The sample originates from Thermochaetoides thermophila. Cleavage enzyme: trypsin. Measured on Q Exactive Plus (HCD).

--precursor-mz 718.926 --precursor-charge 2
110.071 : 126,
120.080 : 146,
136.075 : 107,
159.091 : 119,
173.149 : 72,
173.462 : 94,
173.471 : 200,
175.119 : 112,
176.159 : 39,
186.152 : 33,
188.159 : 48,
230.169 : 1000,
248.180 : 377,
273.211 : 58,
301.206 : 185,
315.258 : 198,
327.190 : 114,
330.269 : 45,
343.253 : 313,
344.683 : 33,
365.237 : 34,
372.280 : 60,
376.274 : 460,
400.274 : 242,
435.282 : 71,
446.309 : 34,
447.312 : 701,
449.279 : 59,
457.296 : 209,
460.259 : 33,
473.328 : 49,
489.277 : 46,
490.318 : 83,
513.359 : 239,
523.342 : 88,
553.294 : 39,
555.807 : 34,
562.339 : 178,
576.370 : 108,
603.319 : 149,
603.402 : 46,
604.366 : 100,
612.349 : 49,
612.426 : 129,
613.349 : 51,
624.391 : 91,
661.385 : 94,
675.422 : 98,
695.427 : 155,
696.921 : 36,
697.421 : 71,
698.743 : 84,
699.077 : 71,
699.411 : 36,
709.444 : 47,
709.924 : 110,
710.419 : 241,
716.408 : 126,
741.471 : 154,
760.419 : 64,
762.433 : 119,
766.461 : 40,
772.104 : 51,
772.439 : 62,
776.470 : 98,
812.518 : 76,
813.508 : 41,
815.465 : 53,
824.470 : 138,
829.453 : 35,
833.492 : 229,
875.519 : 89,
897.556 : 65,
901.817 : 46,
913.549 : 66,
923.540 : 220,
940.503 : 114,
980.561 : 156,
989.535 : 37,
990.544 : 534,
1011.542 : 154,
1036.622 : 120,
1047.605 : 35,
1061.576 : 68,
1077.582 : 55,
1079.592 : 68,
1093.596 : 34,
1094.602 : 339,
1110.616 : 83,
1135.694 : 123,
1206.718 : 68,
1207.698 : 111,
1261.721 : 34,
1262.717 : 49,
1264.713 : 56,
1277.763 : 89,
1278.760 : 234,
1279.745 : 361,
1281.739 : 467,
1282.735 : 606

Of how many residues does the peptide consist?
Residue count: 9.

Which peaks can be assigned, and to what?
y1 376.274, y2 447.312, y3 562.339, y4 675.422, y5 776.470, y6 833.492, y7 980.561, y8 1094.602, b1 343.253, b2 457.296, b3 604.366, b4 661.385, b5 762.433, b6 875.519, b7 990.544, b8 1061.576, y8-NH3 1077.582, a1 315.258, a3 576.370, parent-H2O²⁺ 709.924, parent-NH3²⁺ 710.419, F immonium 120.080, tag ion 230.169

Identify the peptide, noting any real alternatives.
(tmt)-INFGTIDAK(tmt)
Confidence: 0.99

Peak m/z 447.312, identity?
The peak at m/z 447.312 is assigned to y2, which represents the last 2 residues (AK), charge 1+.